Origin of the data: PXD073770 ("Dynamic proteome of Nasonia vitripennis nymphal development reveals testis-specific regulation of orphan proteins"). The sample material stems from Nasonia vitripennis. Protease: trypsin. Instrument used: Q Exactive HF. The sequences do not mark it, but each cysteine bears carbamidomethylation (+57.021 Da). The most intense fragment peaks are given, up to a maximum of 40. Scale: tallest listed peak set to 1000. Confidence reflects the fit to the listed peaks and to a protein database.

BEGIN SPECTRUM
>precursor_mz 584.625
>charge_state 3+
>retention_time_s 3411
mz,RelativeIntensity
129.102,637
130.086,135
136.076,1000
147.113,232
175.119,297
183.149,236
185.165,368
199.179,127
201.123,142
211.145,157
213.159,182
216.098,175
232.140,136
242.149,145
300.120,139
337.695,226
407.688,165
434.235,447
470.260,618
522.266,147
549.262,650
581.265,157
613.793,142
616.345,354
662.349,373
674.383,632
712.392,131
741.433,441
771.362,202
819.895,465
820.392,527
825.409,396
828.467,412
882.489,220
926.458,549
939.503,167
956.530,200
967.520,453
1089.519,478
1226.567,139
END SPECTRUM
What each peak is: 136.076 is imm Y, 175.119 is y1, 183.149 is a2, 201.123 is int. SL, 211.145 is b2, 232.140 is y2, 300.120 is int. PDS, 434.235 is y4, 549.262 is y5, 613.793 is y10^2, 662.349 is y6, 771.362 is y13^2, 819.895 is y14^2, 820.392 is y14^2 isotope, 825.409 is y7, 926.458 is y8, 1089.519 is y9, 1226.567 is y10
Peptide matches:
#1 LPDSLHYTYLDTTGR (confident, 99%)
Molecular formula: C78H118N20O26; Theoretical neutral mass: 1750.8526 Da; Cleavages seen: 11 of 14; Protein: Dolichyl-diphosphooligosaccharide--protein glycosyltransferase subunit 1 (100116460, A0A7M7J4Z7); Protein's organism: Nasonia vitripennis